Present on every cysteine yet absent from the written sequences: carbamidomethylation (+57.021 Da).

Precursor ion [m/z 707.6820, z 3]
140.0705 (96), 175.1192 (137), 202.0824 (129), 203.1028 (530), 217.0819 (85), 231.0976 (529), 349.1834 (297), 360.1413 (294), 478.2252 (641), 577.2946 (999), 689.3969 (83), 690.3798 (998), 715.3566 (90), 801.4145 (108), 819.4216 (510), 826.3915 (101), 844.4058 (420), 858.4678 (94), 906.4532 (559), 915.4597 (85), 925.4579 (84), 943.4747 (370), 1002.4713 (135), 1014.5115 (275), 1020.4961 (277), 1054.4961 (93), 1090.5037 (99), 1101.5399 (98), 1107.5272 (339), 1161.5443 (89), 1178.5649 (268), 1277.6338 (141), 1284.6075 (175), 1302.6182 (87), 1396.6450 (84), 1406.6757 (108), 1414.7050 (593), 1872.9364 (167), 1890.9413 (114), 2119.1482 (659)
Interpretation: TEELNKEVASNSELVQ[+0.9840]SSR (very strong, 99%)
Monoisotopic mass: 2120.0233 Da
Precursor mass error: +0.4 ppm
Intensity explained: 83%
Observed mass: 2120.024 Da
Ions assigned: 175.1192: y1; 202.0824: internal SN; 203.1028: a2; 217.0819: internal SE; 231.0976: b2; 349.1834: y3; 360.1413: b3; 478.2252: y4; 577.2946: y5; 690.3798: y6; 715.3566: b6; 801.4145: y7-H2O; 819.4216: y7; 826.3915: b7-H2O; 844.4058: b7; 906.4532: y8; 925.4579: b8-H2O; 943.4747: b8; 1014.5115: b9; 1020.4961: y9; 1090.5037: y10-NH3; 1101.5399: b10; 1107.5272: y10; 1161.5443: y11-NH3; 1178.5649: y11; 1277.6338: y12; 1284.6075: b12-H2O; 1302.6182: b12; 1406.6757: y13; 1872.9364: y17-H2O; 1890.9413: y17

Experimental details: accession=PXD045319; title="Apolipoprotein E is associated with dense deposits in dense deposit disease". The sample derives from Homo sapiens. Sample conditions: material: laser-microdissected glomeruli (FFPE kidney biopsy); clinical group: dense deposit disease. The peptides come from proteins digested with trypsin.